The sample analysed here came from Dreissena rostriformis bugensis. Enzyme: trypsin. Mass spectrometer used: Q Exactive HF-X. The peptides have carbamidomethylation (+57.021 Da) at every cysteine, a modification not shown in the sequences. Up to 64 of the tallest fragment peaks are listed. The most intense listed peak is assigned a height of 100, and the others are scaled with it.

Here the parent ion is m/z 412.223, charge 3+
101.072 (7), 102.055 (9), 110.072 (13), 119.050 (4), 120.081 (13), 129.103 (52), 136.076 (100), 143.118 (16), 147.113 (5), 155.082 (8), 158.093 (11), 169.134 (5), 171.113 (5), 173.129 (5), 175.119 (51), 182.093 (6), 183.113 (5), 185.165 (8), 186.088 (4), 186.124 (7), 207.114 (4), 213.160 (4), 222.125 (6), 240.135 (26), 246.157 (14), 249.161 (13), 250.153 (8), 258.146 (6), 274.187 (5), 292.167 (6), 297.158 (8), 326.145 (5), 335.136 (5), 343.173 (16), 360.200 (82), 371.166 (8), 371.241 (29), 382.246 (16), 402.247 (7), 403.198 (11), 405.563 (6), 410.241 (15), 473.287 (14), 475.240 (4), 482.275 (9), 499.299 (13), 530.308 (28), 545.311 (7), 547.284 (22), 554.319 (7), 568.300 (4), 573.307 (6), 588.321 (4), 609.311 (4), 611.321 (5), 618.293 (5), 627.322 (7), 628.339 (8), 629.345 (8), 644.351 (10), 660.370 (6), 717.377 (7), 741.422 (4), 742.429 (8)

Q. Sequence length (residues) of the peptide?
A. Peptide length = 11 residues.

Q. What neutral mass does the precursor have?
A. It is 1233.647 Da, since (m/z − 1.00728) × 3 gives that value.

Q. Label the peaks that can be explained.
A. 102.06 a(1)+, 136.08 imm Y, 143.12 internal GI-CO, 158.09 y(1)-NH3+, 171.11 internal GI, 175.12 y(1)+, 186.09 internal NA, 186.12 internal KG, 240.14 b(2)-H2O+, 246.16 y(2)+, 258.15 b(2)+, 297.16 b(3)-H2O+, 335.14 internal YNG, 343.17 y(3)-NH3+, 360.20 y(3)+, 410.24 b(4)-H2O+, 473.29 y(4)+, 530.31 y(5)+, 573.31 b(5)-H2O+, 627.32 y(6)-NH3+, 644.35 y(6)+

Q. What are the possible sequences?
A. EKGIYNGLNAR (99%)

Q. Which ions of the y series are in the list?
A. y1, y2, y3, y4, y5 and y6.